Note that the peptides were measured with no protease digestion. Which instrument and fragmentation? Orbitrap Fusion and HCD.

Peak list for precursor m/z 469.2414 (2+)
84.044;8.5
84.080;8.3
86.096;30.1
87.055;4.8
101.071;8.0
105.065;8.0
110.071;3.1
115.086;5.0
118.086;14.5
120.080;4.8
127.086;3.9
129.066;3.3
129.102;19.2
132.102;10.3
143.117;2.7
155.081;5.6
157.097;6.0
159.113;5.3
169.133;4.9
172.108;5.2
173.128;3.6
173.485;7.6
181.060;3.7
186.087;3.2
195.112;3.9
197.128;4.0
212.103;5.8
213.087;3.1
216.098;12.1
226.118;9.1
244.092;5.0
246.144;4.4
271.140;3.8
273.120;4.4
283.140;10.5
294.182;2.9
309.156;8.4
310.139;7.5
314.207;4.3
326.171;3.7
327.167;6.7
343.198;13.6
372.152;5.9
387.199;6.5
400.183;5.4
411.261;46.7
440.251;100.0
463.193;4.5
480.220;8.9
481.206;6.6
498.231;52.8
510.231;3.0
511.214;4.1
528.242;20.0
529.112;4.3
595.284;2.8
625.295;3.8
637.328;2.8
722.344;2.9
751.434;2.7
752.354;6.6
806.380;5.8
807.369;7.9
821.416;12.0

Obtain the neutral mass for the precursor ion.
936.468 Da, calculated as (m/z − 1.00728) × 2.

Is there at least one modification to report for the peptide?
Negative.

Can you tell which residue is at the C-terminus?
L/I, leucine or isoleucine.

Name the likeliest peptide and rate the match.
* SQGPQPPNL (confidence 0.99)

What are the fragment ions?
y4 at 440.25, b5 at 498.23, imm. L/I at 86.10, y3 at 343.20, b2 at 216.10, internal QGP at 283.14, y1 at 132.10, internal PQ at 226.12, b5-H2O at 480.22, imm. Q-NH3 at 84.04, internal PPN at 309.16, imm. Q at 101.07, b5-NH3 at 481.21, b8 at 806.38, internal PN at 212.10, internal GP at 155.08, imm. N at 87.06, y2 at 246.14, b3 at 273.12, internal PP at 195.11, internal GP-CO at 127.09, y3-NH3 at 326.17, internal QG at 186.09, b6 at 595.28
Probable second peptide in the scan: GVNEQPPVV, 2+, precursor 469.75. Ions: y1 at 118.09, b2 at 157.10, b3 at 271.14, y3 at 314.21, b4 at 400.18, y4 at 411.26, b5 at 528.24, b6 at 625.30, b7 at 722.34, b8 at 821.42